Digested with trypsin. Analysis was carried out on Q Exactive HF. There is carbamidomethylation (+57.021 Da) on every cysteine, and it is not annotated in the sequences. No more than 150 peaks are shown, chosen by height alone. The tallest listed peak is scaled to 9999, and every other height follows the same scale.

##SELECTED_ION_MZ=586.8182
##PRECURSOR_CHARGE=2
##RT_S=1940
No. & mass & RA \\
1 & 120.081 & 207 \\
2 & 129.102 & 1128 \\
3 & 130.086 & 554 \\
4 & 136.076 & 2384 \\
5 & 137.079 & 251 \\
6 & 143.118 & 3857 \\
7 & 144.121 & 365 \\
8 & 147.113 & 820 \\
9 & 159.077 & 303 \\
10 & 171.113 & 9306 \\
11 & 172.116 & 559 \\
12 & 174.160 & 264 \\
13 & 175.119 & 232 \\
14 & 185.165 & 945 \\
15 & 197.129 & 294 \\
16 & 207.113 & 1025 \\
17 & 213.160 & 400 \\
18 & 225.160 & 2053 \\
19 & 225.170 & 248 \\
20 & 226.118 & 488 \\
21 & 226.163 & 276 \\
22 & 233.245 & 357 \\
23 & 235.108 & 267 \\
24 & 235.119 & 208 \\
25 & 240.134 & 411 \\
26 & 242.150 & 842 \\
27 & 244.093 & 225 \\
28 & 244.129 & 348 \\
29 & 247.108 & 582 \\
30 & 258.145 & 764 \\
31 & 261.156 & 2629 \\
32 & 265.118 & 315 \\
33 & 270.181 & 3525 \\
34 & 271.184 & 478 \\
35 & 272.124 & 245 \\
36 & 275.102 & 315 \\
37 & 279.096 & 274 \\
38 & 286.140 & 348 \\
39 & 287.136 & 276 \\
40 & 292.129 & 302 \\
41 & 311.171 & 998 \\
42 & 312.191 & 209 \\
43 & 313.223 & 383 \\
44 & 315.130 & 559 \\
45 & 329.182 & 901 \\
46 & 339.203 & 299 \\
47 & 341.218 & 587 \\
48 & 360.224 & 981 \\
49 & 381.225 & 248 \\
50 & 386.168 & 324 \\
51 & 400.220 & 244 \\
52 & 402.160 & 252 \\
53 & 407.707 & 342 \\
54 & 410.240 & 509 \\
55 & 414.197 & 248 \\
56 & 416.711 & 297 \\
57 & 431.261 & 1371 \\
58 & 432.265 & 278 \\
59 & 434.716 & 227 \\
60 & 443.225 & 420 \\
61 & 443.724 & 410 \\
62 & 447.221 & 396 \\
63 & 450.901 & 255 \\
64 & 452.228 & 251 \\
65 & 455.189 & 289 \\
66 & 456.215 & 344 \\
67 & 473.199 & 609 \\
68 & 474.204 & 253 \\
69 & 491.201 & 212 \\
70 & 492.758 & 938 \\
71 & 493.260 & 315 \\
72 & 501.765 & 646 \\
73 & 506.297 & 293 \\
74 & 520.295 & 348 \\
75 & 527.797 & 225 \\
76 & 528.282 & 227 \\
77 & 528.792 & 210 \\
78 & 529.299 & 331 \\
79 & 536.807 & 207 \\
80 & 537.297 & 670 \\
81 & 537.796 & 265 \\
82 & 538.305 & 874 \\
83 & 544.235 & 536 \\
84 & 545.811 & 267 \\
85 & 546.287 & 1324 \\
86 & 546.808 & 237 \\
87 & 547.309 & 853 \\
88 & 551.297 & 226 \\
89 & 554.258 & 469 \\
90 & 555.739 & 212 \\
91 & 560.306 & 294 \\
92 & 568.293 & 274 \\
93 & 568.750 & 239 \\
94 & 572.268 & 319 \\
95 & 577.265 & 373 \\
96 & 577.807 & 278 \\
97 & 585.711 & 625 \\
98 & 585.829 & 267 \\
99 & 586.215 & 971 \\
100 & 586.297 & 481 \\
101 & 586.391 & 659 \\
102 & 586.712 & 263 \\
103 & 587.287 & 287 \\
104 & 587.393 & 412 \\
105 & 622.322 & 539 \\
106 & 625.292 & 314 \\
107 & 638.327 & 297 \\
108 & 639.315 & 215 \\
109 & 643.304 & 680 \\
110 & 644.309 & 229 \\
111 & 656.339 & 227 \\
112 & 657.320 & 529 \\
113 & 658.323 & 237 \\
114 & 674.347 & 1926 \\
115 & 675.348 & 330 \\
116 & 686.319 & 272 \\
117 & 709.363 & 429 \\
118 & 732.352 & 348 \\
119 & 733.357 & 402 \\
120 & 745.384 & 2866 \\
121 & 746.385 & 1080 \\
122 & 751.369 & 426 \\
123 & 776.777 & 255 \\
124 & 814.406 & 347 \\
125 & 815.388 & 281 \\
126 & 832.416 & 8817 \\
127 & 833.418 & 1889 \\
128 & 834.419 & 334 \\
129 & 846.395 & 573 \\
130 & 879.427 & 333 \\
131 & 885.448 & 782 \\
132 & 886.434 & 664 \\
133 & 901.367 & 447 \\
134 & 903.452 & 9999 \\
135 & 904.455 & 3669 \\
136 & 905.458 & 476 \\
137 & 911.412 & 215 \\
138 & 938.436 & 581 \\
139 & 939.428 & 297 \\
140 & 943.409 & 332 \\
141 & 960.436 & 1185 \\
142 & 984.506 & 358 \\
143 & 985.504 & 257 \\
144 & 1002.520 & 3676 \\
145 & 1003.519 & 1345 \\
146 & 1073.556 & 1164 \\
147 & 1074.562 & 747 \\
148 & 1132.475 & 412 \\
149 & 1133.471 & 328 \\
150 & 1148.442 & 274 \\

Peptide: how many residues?
12 residues.

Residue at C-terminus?
Lysine, symbol K.

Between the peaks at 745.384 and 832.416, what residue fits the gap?
The interval measures 87.032 and matches serine (S), residue mass 87.032.

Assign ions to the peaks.
- y1-H2O+, 129.102
- y1-NH3+, 130.086
- a2+, 143.118
- a2+ isotope, 144.121
- y1+, 147.113
- AS internal, 159.077
- b2+, 171.113
- b2+ isotope, 172.116
- VAS-H2O internal, 240.134
- AVA internal, 242.150
- QD internal, 244.093
- y2-NH3+, 244.129
- VAS internal, 258.145
- y2+, 261.156
- b3+, 270.181
- b3+ isotope, 271.184
- DAV internal, 286.140
- SAQ internal, 287.136
- a4+, 313.223
- AQD internal, 315.130
- AVAS internal, 329.182
- b4+, 341.218
- y3+, 360.224
- AQDA internal, 386.168
- SAQD internal, 402.160
- y8-H2O++, 407.707
- b5-H2O+, 410.240
- QDAV internal, 414.197
- y8++, 416.711
- y4+, 431.261
- y4+ isotope, 432.265
- y9-H2O++, 443.225
- y9-H2O++ isotope, 443.724
- y9++, 452.228
- y10-H2O++, 492.758
- y10-H2O++ isotope, 493.260
- y10++, 501.765
- y5-H2O+, 528.282
- y5+, 546.287
- p-H2O++, 577.807
- y6-H2O+, 656.339
- y6-NH3+, 657.320
- y6-NH3+ isotope, 658.323
- y6+, 674.347
- y6+ isotope, 675.348
- y7+, 745.384
- y7+ isotope, 746.385
- y8-H2O+, 814.406
- y8-NH3+, 815.388
- y8+, 832.416
- y8+ isotope, 833.418
- y8+ 2nd isotope, 834.419
- y9-H2O+, 885.448
- y9-NH3+, 886.434
- y9+, 903.452
- y9+ isotope, 904.455
- y9+ 2nd isotope, 905.458
- y10-H2O+, 984.506
- y10-H2O+ isotope, 985.504
- y10+, 1002.520
- y10+ isotope, 1003.519
- y11+, 1073.556
- y11+ isotope, 1074.562

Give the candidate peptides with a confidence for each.
VAVASAQDAVNK (confident)

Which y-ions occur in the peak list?
y1, y2, y3, y4, y5, y6, y7, y8, y9, y10 and y11.

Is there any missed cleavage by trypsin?
There are none.